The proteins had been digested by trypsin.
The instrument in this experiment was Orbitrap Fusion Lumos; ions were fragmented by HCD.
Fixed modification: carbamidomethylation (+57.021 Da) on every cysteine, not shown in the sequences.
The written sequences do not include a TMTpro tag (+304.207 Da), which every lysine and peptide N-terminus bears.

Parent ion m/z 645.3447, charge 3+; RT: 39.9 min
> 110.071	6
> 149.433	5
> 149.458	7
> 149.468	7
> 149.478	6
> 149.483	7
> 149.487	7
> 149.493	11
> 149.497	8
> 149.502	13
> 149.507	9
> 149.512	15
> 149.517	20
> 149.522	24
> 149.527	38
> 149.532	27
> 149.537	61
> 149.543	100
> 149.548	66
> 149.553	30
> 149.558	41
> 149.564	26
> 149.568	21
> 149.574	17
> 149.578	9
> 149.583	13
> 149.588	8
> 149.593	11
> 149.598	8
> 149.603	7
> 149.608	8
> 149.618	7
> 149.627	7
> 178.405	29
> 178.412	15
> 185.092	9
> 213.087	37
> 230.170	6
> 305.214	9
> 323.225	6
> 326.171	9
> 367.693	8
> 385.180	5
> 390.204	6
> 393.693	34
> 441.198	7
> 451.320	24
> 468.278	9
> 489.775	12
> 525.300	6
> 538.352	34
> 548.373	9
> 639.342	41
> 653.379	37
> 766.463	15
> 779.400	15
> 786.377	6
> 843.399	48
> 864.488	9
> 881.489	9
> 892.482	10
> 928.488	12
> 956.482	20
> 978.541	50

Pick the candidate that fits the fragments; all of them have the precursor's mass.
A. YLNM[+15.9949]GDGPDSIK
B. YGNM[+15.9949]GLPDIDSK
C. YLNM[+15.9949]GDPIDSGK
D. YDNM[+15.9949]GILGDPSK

Answer: B
Matched b and y fragment ions: 3 for A, 13 for B, 2 for C and 3 for D.

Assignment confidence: very strong, 99%
Marked peaks: 305.214 -> intact tag; 326.171 -> int. LPD; 441.198 -> int. PDID; 451.320 -> y1+; 468.278 -> b1+; 489.775 -> y6++; 525.300 -> b2+; 538.352 -> y2+; 639.342 -> b3+; 653.379 -> y3+; 766.463 -> y4+; 779.400 -> b5-CH4SO+; 786.377 -> b4+; 843.399 -> b5+; 881.489 -> y5+; 892.482 -> b6-CH4SO+; 928.488 -> a6+; 956.482 -> b6+; 978.541 -> y6+